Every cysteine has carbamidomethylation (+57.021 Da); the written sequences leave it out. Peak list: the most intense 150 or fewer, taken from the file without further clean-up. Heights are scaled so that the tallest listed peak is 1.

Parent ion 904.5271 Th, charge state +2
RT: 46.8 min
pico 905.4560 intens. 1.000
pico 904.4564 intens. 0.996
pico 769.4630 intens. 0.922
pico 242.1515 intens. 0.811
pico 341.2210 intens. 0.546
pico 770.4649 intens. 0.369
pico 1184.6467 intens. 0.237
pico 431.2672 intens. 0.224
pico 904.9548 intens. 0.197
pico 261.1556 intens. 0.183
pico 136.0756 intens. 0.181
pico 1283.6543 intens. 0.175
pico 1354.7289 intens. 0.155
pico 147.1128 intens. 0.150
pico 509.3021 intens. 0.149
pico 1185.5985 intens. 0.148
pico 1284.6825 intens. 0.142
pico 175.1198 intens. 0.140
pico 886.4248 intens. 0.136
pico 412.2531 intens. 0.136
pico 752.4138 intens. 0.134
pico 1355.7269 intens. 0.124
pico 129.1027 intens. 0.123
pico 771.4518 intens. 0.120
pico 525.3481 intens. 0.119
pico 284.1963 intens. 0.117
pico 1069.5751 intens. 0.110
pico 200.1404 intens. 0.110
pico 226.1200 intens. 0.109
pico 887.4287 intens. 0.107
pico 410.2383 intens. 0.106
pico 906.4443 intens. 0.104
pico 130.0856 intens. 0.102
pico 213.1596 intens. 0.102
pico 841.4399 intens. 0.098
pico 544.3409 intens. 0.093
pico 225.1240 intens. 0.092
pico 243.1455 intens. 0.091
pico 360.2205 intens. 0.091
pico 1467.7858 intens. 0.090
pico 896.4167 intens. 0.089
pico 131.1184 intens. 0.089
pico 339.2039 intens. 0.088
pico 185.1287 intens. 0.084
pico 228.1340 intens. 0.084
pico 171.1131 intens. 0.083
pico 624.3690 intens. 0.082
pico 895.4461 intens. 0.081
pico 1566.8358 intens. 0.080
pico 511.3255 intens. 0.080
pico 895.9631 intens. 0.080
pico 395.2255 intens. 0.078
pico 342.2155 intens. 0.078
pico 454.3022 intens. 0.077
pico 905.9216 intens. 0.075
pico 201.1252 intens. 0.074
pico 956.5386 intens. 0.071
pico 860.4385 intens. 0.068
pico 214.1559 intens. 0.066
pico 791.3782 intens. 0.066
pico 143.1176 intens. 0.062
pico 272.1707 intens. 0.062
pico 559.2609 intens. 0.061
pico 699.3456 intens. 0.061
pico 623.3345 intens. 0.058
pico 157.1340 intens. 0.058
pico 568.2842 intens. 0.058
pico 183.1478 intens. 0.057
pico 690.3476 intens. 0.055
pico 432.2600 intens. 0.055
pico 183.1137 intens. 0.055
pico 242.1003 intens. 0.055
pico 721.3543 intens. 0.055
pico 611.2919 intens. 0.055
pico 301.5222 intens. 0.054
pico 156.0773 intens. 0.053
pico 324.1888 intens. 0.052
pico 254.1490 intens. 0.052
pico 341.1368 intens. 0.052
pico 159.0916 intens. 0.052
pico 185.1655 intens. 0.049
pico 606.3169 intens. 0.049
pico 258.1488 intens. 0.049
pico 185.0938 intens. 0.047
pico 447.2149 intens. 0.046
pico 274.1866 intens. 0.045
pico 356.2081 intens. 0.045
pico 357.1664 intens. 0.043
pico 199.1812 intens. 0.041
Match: IQVLAVDNSVPQIAVNK
Match confidence: 0.99
Formula: C80H138N22O25
Error: +10.7 ppm
Protein match: FRAS1-related extracellular matrix protein 2 (FREM2, Q5SZK8)
Taxon: Homo sapiens
Stretches of unproven order: I1-Q2, D7-V10, P11-Q12
Ions assigned: y1 +K (147.11); y2 +N (261.16); y3 +V (360.22); y4 +A (431.27); y5 +I (544.34); y7 +PQ (769.46); y11 (1184.65); y13 +AV (1354.73); b2 +IQ (242.15); b3 +V (341.22); b4 +L (454.30); b5 +A (525.35); y1-H2O (129.10); y1-NH3 (130.09); y2-H2O (243.15); y3-H2O (342.22); b2-NH3 (225.12); b3-NH3 (324.19); a2 (214.16); internal AV-CO (143.12); internal LA-CO (157.13); internal AV (171.11); internal LA (185.13); internal VL-CO (185.17); internal QV-CO (200.14); internal VL (213.16); internal PQ (226.12); internal QV (228.13); internal VLA (284.20); internal PQI (339.20); internal PQIA (410.24); y7 iso1 (770.46); y13 iso1 (1355.73)

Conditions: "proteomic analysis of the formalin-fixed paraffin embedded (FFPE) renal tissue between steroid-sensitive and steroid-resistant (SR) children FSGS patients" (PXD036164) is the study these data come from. The sample was sourced from Homo sapiens. Sample conditions: material: kidney biopsy, formalin-fixed paraffin-embedded; clinical group: focal segmental glomerulosclerosis (children). Digestion was done with trypsin. The instrument in this experiment was Q Exactive HF; ions were fragmented by HCD.